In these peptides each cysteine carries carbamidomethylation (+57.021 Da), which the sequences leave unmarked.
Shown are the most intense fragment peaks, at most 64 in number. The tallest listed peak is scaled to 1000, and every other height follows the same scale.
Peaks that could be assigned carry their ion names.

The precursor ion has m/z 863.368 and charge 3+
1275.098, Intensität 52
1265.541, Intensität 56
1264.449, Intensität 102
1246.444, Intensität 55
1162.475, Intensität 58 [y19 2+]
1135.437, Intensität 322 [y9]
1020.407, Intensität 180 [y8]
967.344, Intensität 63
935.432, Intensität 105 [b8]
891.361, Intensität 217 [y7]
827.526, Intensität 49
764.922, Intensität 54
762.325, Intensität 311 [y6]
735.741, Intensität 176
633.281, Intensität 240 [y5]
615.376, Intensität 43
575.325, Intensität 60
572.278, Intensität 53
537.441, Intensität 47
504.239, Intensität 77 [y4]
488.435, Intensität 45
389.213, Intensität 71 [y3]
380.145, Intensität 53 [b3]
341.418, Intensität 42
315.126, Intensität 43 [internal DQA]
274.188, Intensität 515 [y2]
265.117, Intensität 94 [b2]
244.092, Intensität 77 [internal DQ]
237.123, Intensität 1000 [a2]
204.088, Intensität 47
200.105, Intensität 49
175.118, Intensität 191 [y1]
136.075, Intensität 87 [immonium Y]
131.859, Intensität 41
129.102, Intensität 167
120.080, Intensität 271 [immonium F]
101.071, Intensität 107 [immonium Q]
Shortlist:
  TYDQAKDLFNQEDEEEEDDVR	firm, 99%
Modifications: none
Theoretical neutral mass: 2587.0834 Da
Share of listed intensity explained: 77%
Source protein: Adenylate kinase 7 (AK7, Q96M32)
Taxon: Homo sapiens

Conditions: The specimen is from Homo sapiens. The sample: material: ejaculated spermatozoa. Protease used: trypsin. How were the ions fragmented? By HCD.